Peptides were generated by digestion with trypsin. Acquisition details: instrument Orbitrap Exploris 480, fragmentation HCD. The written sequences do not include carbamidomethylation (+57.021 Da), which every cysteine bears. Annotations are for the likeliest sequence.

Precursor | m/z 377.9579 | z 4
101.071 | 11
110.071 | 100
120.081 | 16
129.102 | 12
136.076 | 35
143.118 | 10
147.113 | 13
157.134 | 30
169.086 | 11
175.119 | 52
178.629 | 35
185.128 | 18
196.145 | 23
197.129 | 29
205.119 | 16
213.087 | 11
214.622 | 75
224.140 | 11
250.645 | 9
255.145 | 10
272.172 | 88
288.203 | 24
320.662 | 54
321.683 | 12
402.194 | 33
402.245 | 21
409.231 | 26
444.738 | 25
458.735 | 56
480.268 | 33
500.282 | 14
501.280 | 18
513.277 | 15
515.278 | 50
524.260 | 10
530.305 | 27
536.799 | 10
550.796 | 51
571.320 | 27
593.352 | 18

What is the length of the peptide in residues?
A total of 12 residues.

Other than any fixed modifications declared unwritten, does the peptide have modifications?
None to report.

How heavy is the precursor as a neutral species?
1507.802 Da, calculated as (m/z − 1.00728) × 4.

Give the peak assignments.
ion	m/z
y1 +R	175.119
y2 +P	272.172
y3 +H	409.231
y3²⁺	205.119
y4 +A	480.268
y5 +L	593.352
b3²⁺ +RRD	214.622
b5²⁺ +PD	320.662
b6²⁺ +Y	402.194
b7²⁺ +L	458.735
b8²⁺ +L	515.278
b9²⁺ +A	550.796
y2-NH3	255.145
internal LA-CO	157.134
internal LA	185.128
internal DP	213.087
immonium H	110.071
immonium Y	136.076

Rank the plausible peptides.
RRDPDYLLAHPR (near certain)

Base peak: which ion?
The peak at m/z 110.071 is the ion immonium H, which here means the immonium ion of histidine.

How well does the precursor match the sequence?
Theoretical m/z = 377.9575, thus error = +1.1 ppm.

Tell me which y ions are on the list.
y1, y2, y3, y4 and y5.